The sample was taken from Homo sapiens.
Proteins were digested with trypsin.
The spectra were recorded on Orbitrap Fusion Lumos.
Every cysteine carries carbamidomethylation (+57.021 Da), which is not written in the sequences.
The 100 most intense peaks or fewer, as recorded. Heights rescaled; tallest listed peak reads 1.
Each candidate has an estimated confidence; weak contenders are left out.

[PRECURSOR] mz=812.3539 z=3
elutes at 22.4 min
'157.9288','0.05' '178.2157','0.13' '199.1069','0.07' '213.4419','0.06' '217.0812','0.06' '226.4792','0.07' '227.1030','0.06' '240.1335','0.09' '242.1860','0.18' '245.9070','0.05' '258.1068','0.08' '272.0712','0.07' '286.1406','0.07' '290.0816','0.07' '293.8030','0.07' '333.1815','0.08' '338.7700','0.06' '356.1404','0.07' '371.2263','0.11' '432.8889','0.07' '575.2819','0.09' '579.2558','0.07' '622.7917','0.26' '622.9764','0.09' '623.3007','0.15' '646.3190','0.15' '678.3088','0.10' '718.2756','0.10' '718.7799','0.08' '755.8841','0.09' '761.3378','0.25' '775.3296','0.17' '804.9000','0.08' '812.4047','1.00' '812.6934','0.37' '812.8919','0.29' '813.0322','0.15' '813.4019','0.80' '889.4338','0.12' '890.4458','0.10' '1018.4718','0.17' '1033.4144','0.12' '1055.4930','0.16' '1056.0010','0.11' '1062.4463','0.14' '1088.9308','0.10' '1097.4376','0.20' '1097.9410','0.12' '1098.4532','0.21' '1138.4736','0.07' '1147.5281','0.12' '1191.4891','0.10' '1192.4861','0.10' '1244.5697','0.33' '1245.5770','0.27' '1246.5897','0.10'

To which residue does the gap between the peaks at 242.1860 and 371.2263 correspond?
The peaks are 129.0403 apart, matching glutamate (E) with residue mass 129.0426.

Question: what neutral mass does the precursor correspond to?
That works out to 2434.040 Da: (m/z − 1.00728) × 3.

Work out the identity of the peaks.
199.1069 -> internal-EP-CO | 217.0812 -> internal-SE | 227.1030 -> internal-EP | 242.1860 -> b2 | 272.0712 -> internal-EC-H2O | 290.0816 -> internal-EC | 333.1815 -> y3 | 371.2263 -> b3 | 575.2819 -> y5 | 622.7917 -> y11 2+ | 646.3190 -> y6 | 678.3088 -> y12-H2O 2+ | 761.3378 -> y7 | 775.3296 -> b6 | 889.4338 -> y8 | 1018.4718 -> y9 | 1062.4463 -> b9 | 1088.9308 -> y19-NH3 2+ | 1097.4376 -> y19 2+ | 1097.9410 -> y19 2+ iso1 | 1147.5281 -> y10 | 1191.4891 -> b10 | 1192.4861 -> b10 iso1 | 1244.5697 -> y11 | 1245.5770 -> y11 iso1 | 1246.5897 -> y11 iso2

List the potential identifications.
LKECEDASEEPEEKDANQGEK, 99%

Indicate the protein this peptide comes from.
Large neutral amino acids transporter small subunit 4 (SLC43A2, Q8N370), residues 389 to 409.

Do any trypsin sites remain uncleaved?
Number missed: 2, directly after K2 and K14.

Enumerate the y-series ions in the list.
y3, y5, y6, y7, y8, y9, y10, y11 and y19.

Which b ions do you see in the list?
b2, b3, b6, b9 and b10.